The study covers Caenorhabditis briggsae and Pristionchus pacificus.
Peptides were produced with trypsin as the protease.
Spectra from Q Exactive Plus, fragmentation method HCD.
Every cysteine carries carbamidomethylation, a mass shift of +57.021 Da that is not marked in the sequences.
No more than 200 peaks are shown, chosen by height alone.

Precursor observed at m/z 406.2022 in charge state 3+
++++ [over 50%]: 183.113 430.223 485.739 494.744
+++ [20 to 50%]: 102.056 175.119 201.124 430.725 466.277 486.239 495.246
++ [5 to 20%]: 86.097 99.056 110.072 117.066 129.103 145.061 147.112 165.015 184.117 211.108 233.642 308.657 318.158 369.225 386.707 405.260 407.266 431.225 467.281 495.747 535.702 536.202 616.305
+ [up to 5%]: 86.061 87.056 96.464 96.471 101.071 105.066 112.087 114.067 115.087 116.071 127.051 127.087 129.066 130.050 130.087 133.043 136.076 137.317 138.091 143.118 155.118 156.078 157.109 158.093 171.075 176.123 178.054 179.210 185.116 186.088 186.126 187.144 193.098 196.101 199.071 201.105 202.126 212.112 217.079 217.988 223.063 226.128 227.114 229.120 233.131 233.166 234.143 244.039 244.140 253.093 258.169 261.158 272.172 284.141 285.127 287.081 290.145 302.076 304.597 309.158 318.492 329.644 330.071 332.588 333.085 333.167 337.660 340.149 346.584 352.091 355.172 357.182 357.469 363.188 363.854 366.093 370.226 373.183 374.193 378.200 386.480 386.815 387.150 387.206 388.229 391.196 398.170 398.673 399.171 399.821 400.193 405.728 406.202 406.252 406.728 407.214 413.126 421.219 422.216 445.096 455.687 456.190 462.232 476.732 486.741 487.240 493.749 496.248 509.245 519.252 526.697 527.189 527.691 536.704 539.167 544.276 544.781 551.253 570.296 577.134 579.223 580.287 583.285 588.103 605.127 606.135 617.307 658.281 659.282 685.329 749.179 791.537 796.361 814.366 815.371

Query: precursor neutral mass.
The neutral mass is 1215.585 Da, from (m/z − 1.00728) × 3.

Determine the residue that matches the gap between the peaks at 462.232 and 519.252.
Subtraction gives 57.020, which matches the residue mass of glycine (G) (57.021).

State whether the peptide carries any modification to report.
No, none.

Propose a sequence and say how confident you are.
EVESRPGATDR
Confidence: high

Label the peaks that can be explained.
494.744 (y9++) | 430.223 (y8++) | 485.739 (y9-H2O++) | 495.246 (y9++ iso1) | 430.725 (y8++ iso1) | 175.119 (y1) | 102.056 (a1) | 201.124 (a2) | 486.239 (y9-H2O++ iso1) | 211.108 (b2-H2O) | 616.305 (y6) | 495.747 (y9++ iso2) | 308.657 (y6++) | 386.707 (y7++) | 431.225 (y8++ iso2) | 391.196 (y3) | 486.741 (y9-H2O++ iso2) | 544.276 (y10++) | 290.145 (y2) | 519.252 (y5) | 373.183 (y3-H2O) | 229.120 (b2) | 112.087 (immonium R-NH3) | 617.307 (y6 iso1) | 544.781 (y10++ iso1) | 387.206 (y7++ iso1) | 196.101 (y3++) | 583.285 (b5-H2O) | 309.158 (y6++ iso1) | 158.093 (y1-NH3) | 244.140 (SR internal) | 496.248 (y9++ iso3) | 487.240 (y9-H2O++ iso3) | 340.149 (b3-H2O) | 421.219 (y8-H2O++) | 363.188 (y10+++) | 157.109 (y1-H2O) | 202.126 (a2 iso1) | 462.232 (y4) | 212.112 (b2-H2O iso1) | 176.123 (y1 iso1) | 129.066 (GA internal) | 101.071 (GA-CO internal) | 226.128 (SR-H2O internal) | 406.202 (p+++)